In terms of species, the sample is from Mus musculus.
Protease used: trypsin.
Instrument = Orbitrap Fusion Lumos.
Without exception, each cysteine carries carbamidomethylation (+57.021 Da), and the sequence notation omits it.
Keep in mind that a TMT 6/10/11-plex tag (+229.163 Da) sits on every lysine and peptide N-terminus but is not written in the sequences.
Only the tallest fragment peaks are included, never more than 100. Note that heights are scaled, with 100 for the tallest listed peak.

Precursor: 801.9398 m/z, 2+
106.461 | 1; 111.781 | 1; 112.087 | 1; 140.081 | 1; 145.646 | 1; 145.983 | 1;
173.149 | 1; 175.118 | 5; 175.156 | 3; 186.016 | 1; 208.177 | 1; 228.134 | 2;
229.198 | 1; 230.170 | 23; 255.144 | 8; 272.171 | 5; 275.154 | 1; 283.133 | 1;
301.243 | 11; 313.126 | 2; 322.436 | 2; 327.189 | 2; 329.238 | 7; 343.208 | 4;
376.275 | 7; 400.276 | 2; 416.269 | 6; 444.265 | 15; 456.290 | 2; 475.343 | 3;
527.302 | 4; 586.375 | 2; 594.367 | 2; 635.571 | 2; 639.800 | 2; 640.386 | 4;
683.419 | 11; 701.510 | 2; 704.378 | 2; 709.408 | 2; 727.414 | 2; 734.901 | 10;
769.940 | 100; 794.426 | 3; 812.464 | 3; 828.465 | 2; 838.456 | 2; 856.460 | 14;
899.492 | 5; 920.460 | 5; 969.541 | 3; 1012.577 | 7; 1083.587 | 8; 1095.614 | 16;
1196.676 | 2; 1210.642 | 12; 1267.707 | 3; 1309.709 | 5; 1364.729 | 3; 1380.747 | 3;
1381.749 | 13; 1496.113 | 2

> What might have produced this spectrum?
VDM(+15.99)LSEINIAPR
P(correct): 0.99

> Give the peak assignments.
112.087,immonium R-17
175.118,y(1)
230.170,tag ion
255.144,y(2)-17
272.171,y(2)
301.243,a(1)
329.238,b(1)
343.208,y(3)
416.269,a(2)
444.265,b(2)
456.290,y(4)
527.302,b(3)-64
640.386,b(4)-64
683.419,y(6)
704.378,b(4)
727.414,b(5)-64
769.940,precursor-64(2+)
812.464,y(7)
856.460,b(6)-64
899.492,y(8)
920.460,b(6)
969.541,b(7)-64
1012.577,y(9)
1083.587,b(8)-64
1095.614,y(10)-64
1196.676,b(9)-64
1210.642,y(11)-64
1267.707,b(10)-64

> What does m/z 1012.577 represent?
What appears at m/z 1012.577 is y(9), namely the last 9 residues (LSEINIAPR), charge 1+.

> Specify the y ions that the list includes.
y1, y2, y3, y4, y6, y7, y8 and y9.